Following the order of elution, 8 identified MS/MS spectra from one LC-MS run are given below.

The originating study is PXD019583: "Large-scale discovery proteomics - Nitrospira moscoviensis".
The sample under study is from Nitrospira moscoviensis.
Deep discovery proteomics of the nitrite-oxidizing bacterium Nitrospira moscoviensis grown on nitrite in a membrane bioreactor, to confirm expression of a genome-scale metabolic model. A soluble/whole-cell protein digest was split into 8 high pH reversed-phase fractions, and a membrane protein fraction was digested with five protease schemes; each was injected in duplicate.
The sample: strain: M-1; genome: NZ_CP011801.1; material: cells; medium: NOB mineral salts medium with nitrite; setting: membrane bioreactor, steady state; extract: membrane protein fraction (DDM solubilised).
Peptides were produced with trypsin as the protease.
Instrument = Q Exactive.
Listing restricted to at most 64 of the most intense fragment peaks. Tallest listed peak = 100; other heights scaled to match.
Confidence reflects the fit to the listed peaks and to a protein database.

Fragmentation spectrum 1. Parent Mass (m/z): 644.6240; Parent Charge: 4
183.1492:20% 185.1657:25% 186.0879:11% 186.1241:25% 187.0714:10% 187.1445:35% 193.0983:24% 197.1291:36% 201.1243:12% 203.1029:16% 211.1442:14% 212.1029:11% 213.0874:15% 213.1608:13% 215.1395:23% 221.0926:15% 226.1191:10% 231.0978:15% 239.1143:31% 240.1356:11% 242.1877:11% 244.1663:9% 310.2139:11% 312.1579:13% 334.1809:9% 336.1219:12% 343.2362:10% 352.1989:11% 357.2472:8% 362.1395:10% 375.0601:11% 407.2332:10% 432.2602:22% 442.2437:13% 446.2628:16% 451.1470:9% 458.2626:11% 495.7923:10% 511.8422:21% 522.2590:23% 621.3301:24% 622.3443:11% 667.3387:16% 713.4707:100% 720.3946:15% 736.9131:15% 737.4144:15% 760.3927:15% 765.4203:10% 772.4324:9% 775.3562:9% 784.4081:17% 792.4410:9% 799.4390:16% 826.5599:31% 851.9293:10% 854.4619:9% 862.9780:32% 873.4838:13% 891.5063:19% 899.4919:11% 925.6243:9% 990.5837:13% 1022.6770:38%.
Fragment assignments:
- 239.1143: b2+
- 310.2139: int. PVL
- 312.1579: int. DPV
- 334.1809: int. IGY
- 336.1219: int. GYD
- 352.1989: b3+
- 446.2628: b9++
- 451.1470: int. GYDD
- 495.7923: b10++
- 511.8422: y9++
- 713.4707: y6+
- 736.9131: y13++
- 737.4144: y13++ isotope
- 792.4410: b8+
- 826.5599: y7+
- 891.5063: b9+
- 925.6243: y8+
- 990.5837: b10+
- 1022.6770: y9+
Possible peptides:
1. THLKGPTGVVIGYDDPVLPTKVLR [90%]
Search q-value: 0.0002 | Protein: Multifunctional fusion protein (rplJL, A0A0K2G9H7) | Position in protein: 72-95 | Observed mass: 2574.467 Da
Apparently also in the isolation window: VRADKNVNAGFNAATEEYVDM[+15.9949]IK (4+, m/z 643.57): y3+ 407.2332, b4+ 442.2437, y4+ 522.2590, y5+ 621.3301

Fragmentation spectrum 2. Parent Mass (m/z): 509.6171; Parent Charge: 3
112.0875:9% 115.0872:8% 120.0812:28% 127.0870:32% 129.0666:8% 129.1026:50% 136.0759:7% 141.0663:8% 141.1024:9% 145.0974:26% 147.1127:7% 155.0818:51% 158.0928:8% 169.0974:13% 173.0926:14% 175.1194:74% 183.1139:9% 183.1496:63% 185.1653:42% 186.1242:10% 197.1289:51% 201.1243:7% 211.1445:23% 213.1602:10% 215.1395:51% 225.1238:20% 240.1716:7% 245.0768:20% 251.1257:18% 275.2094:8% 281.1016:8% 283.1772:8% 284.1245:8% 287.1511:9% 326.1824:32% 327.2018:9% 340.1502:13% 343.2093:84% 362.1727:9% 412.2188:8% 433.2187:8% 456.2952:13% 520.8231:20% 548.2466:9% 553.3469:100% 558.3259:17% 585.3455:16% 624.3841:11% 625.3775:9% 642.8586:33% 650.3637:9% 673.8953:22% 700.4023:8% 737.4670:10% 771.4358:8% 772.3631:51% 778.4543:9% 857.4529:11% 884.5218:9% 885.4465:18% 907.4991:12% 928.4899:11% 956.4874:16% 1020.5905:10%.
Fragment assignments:
- 112.0875: imm(R-NH3)
- 120.0812: imm(F)
- 141.1024: int. AP-CO
- 158.0928: y1-NH3+
- 169.0974: int. AP
- 175.1194: y1+
- 183.1496: int. PL-CO
- 211.1445: int. PL
- 215.1395: a2+
- 225.1238: b2-H2O+
- 245.0768: int. DE
- 326.1824: y3-NH3+
- 340.1502: b3-H2O+
- 343.2093: y3+
- 433.2187: int. EFR
- 456.2952: y4+
- 520.8231: y9++
- 548.2466: int. DEFR
- 553.3469: y5+
- 585.3455: y10++
- 624.3841: y6+
- 642.8586: y11++
- 737.4670: y7+
- 772.3631: b6-H2O+
- 885.4465: b7-H2O+
- 956.4874: b8-H2O+
Possible peptides:
1. ELDEFRLAPLPAR [99%]
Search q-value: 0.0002 | Protein: Uncharacterized protein (NITMOv2_2039, A0A0K2GBX7) | Position in protein: 132-144 | Observed mass: 1525.829 Da

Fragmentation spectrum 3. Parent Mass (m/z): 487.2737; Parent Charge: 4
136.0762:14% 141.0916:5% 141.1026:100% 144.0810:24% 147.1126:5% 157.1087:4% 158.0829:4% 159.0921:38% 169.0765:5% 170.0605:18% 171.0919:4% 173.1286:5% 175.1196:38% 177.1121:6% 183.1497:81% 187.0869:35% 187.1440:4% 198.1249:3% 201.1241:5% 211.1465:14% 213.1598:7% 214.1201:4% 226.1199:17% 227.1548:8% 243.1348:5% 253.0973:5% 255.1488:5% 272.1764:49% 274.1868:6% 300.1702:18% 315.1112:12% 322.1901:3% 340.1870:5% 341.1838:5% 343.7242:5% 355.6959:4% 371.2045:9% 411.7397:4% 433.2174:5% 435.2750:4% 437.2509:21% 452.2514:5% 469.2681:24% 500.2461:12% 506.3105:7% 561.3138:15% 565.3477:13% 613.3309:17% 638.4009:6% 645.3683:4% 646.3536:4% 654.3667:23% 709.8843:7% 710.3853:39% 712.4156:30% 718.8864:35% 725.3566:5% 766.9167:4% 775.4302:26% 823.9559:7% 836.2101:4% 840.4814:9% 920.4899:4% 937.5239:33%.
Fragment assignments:
- 136.0762: imm(Y)
- 157.1087: y1-H2O+
- 159.0921: imm(W)
- 175.1196: y1+
- 183.1497: int. PI-CO
- 198.1249: int. PQ-CO
- 211.1465: int. PI
- 226.1199: int. PQ
- 243.1348: int. IE
- 272.1764: a2+
- 274.1868: y2+
- 300.1702: b2+
- 340.1870: int. PIE
- 371.2045: int. VRD
- 437.2509: y3+
- 469.2681: y7++
- 500.2461: int. EVRD
- 565.3477: y4+
- 654.3667: y10++
- 709.8843: y11-H2O++
- 710.3853: int. PIEVRD
- 712.4156: y5+
- 718.8864: y11++
- 766.9167: y12-NH3++
- 775.4302: y12++
- 823.9559: y13++
- 840.4814: y6+
- 937.5239: y7+
Possible peptides:
1. LWPIEVRDPQFKYVR [99%]
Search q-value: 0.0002 | Protein: Lipoprotein LPP20-like domain-containing protein (NITMOv2_3175, A0A0K2GFE9) | Position in protein: 278-292 | Observed mass: 1945.066 Da

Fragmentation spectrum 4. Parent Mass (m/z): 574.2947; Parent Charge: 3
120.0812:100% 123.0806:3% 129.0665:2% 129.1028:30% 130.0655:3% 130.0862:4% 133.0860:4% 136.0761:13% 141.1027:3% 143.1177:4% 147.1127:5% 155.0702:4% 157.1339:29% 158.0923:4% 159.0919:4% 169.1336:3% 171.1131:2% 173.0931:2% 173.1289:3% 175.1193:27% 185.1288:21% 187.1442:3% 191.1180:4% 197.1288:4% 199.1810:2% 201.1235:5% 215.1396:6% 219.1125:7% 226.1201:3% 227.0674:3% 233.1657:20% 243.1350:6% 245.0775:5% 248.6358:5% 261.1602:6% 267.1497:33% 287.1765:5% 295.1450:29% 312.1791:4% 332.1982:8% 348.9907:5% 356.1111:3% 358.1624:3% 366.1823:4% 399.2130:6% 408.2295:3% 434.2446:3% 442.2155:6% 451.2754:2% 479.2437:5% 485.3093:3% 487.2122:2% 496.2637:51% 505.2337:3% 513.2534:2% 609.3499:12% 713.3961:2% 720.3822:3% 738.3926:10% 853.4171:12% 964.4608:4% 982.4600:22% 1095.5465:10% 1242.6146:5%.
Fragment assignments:
- 120.0812: imm(F)
- 157.1339: a2+
- 158.0923: y1-NH3+
- 175.1193: y1+
- 185.1288: b2+
- 191.1180: int. AF-CO
- 215.1396: int. IE-CO
- 219.1125: int. AF
- 227.0674: int. ED-H2O
- 233.1657: int. FI-CO
- 243.1350: int. IE
- 245.0775: int. ED
- 248.6358: y4++
- 261.1602: int. FI
- 267.1497: int. FF-CO
- 295.1450: int. FF
- 312.1791: y2+
- 332.1982: b3+
- 358.1624: int. IED
- 366.1823: int. AFF
- 399.2130: y3+
- 408.2295: int. FFI
- 442.2155: int. FFF
- 496.2637: y4+
- 505.2337: int. FIED
- 513.2534: int. AFFF
- 609.3499: y5+
- 720.3822: y6-H2O+
- 738.3926: y6+
- 853.4171: y7+
- 982.4600: y8+
- 1095.5465: y9+
- 1242.6146: y10+
Possible peptides:
1. LAFFFIEDELPSHR [99%]
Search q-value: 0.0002 | Protein: Lipoprotein (NITMOv2_4595, A0A0K2GK38) | Position in protein: 58-71 | Observed mass: 1719.862 Da

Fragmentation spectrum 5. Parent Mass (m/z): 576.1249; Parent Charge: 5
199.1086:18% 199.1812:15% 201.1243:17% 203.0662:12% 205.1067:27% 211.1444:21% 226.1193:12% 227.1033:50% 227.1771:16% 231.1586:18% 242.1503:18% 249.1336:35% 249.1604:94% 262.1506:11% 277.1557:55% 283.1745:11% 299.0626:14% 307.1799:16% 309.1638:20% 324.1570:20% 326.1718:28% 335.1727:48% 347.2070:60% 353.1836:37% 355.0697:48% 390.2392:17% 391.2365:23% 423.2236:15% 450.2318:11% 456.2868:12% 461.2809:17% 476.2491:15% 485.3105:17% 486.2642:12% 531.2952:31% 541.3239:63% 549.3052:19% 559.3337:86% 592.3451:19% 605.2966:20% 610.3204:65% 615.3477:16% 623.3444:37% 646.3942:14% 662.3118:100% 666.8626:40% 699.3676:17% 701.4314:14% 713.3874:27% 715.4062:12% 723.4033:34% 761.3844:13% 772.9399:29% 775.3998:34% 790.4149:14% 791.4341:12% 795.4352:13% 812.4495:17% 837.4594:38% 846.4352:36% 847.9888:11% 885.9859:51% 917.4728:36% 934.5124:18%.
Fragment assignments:
- 226.1193: int. APG
- 249.1604: a2+
- 277.1557: b2+
- 324.1570: int. PPE
- 326.1718: int. PEV
- 353.1836: int. PGPT
- 390.2392: b3+
- 391.2365: int. PVPP
- 423.2236: int. VPPE
- 450.2318: int. PGPTP
- 461.2809: b4+
- 549.3052: int. PGPTPV
- 610.3204: y10++
- 615.3477: b6+
- 623.3444: y16+++
- 666.8626: y11++
- 723.4033: y12++
- 772.9399: y13++
- 790.4149: y6+
- 795.4352: b8-H2O+
- 837.4594: y14++
- 885.9859: y15++
- 934.5124: y16++
Possible peptides:
1. YLLAPGPTPVPPEVLLAMARPMIHHR [90%]
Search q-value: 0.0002 | Protein: Serine-glyoxylate transaminase (sgaA, A0A0K2GGS4) | Position in protein: 5-30 | Observed mass: 2875.588 Da

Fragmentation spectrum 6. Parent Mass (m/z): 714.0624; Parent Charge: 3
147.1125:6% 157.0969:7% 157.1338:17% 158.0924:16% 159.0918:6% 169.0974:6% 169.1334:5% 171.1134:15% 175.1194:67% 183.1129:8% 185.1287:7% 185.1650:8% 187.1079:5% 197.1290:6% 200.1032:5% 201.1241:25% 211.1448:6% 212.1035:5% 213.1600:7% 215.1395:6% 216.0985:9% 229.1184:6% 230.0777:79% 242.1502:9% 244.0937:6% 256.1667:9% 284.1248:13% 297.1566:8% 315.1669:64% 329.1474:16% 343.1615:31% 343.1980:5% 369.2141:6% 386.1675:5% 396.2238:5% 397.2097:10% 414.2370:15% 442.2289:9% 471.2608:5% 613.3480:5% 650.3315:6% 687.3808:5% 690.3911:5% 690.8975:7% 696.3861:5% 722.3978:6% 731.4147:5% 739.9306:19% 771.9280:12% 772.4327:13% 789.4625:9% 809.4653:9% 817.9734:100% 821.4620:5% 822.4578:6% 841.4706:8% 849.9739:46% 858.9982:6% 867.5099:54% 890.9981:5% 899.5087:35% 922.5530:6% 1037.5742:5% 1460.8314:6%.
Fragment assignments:
- 158.0924: y1-NH3+
- 175.1194: y1+
- 230.0777: b3+
- 256.1667: int. VGV
- 315.1669: a4+
- 343.1615: b4+
- 343.1980: int. GVVS
- 414.2370: a5+
- 442.2289: b5+
- 613.3480: y4+
- 690.3911: y11-CH4SO++
- 690.8975: b14++
- 696.3861: y5-CH4SO+
- 722.3978: y11++
- 739.9306: y12-CH4SO++
- 771.9280: y12++
- 772.4327: y12++ isotope
- 789.4625: y13-CH4SO++
- 809.4653: y6-CH4SO+
- 817.9734: y14-CH4SO++
- 821.4620: y13++
- 849.9739: y14++
- 867.5099: y15-CH4SO++
- 890.9981: y15-NH3++
- 899.5087: y15++
- 922.5530: y7-CH4SO+
- 1037.5742: y8-CH4SO+
Possible peptides:
1. GGDIVGVVSVRDLLM[+15.9949]FYKR [99%]
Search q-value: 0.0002 | Protein: CBS domain-containing protein (NITMOv2_1735, A0A0K2GB32) | Position in protein: 107-125 | Observed mass: 2139.165 Da

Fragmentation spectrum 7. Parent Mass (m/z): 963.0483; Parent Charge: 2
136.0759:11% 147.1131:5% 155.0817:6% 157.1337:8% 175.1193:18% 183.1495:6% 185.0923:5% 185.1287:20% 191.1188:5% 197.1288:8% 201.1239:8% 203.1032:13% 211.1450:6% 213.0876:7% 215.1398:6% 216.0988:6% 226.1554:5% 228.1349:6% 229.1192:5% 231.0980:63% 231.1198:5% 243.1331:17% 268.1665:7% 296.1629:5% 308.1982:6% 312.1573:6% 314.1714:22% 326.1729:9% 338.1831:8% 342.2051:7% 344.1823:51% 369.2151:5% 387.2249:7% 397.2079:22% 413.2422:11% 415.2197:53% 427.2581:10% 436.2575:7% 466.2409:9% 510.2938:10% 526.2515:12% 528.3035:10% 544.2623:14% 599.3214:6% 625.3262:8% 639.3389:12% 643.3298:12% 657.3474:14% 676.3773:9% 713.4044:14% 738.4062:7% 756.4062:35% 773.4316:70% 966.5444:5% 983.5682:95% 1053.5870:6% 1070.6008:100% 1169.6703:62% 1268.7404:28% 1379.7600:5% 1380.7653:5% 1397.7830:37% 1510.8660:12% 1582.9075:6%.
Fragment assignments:
- 136.0759: imm(Y)
- 157.1337: int. LA-CO
- 175.1193: y1+
- 183.1495: int. PL-CO
- 185.0923: int. SP
- 185.1287: int. LA
- 201.1239: int. EV-CO
- 203.1032: a2+
- 211.1450: int. PL
- 213.0876: b2-H2O+
- 215.1398: int. EL-CO
- 229.1192: int. EV
- 231.0980: b2+
- 243.1331: int. EL
- 296.1629: int. ELA-H2O
- 308.1982: int. PLP
- 314.1714: int. ELA
- 326.1729: b3-H2O+
- 338.1831: y2+
- 342.2051: int. IEV
- 344.1823: b3+
- 387.2249: a4+
- 397.2079: b4-H2O+
- 413.2422: int. AIEV
- 415.2197: b4+
- 427.2581: int. ELAI
- 436.2575: int. PPLQ
- 466.2409: y3+
- 510.2938: b5-H2O+
- 528.3035: b5+
- 599.3214: int. PPLQY
- 639.3389: b6-H2O+
- 657.3474: b6+
- 676.3773: y5+
- 738.4062: b7-H2O+
- 773.4316: y6+
- 966.5444: y8-NH3+
- 983.5682: y8+
- 1070.6008: y9+
- 1169.6703: y10+
- 1268.7404: y11+
- 1379.7600: y12-H2O+
- 1380.7653: y12-NH3+
- 1397.7830: y12+
- 1510.8660: y13+
Possible peptides:
1. TELAIEVVSPLPPLQYR [99%]
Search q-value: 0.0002 | Protein: Putative TonB-dependent siderophore receptor (NITMOv2_3447, A0A0K2GG49) | Position in protein: 123-139 | Observed mass: 1924.082 Da

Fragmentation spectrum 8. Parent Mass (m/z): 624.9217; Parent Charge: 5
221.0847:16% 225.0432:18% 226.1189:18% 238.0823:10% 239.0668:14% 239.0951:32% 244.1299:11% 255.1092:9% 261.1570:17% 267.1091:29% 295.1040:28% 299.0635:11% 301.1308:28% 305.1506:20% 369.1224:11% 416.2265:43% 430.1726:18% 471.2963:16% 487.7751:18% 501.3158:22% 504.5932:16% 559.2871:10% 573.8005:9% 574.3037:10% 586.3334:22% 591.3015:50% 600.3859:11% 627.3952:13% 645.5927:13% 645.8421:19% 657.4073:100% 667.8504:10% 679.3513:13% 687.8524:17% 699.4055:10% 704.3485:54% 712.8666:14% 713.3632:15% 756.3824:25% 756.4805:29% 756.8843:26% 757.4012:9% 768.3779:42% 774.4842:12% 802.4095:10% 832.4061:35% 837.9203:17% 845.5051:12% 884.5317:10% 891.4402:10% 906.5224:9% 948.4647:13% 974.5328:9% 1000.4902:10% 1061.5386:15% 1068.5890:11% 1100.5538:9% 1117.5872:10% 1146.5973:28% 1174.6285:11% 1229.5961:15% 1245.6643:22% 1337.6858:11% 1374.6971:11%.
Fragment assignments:
- 244.1299: y2-NH3+
- 255.1092: b3-H2O+
- 261.1570: y2+
- 430.1726: int. YHE
- 471.2963: y4+
- 487.7751: y8++
- 504.5932: y13+++
- 573.8005: y10++
- 574.3037: y10++ isotope
- 627.3952: y5+
- 679.3513: y12-NH3++
- 687.8524: y12++
- 756.3824: y13++
- 756.8843: y13++ isotope
- 837.9203: y14++
- 845.5051: y7+
- 974.5328: y8+
- 1146.5973: y10+
- 1245.6643: y11+
- 1374.6971: y12+
Possible peptides:
1. NGTGPDFREFVLIYHEVGDEAFRPLNK [90%]
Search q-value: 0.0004 | Protein: Plastocyanin-like domain-containing protein (NITMOv2_3660, A0A0K2GHG0) | Position in protein: 329-355 | Observed mass: 3119.572 Da